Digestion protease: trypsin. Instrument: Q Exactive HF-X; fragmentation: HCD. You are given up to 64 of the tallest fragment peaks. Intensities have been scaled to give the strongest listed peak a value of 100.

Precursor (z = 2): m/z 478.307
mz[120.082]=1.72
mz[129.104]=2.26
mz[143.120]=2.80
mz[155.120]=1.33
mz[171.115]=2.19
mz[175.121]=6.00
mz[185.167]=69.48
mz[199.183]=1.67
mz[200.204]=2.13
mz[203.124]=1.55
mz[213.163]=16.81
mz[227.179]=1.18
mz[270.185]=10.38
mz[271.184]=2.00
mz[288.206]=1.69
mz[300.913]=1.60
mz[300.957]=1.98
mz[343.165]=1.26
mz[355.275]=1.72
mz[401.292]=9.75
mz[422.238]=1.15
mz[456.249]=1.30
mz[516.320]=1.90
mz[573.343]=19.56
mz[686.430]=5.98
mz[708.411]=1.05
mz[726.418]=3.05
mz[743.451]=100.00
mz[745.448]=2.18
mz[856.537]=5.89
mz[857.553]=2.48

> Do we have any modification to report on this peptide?
No, none.

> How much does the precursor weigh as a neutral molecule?
Take the m/z, subtract 1.00728, multiply what remains by 2, and you get 954.599 Da.

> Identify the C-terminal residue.
Residue: arginine (R).

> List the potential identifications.
VIGLGDILR (prob. 99%)

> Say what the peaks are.
143.12 (int. IG-CO); 171.12 (int. IG); 175.12 (y1); 185.17 (a2); 199.18 (int. IL-CO); 213.16 (b2); 227.18 (int. IL); 270.19 (b3); 288.21 (y2); 343.17 (int. GLGD); 401.29 (y3); 516.32 (y4); 573.34 (y5); 686.43 (y6); 726.42 (y7-NH3); 743.45 (y7); 856.54 (y8)

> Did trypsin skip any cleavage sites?
It has none.

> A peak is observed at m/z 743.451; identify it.
m/z 743.451 is assigned as y7, that is, the last 7 residues (GLGDILR), charge 1+.

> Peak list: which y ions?
y1, y2, y3, y4, y5, y6, y7 and y8.

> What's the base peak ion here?
Ion y7 is the peak at m/z 743.451: the last 7 residues (GLGDILR), charge 1+.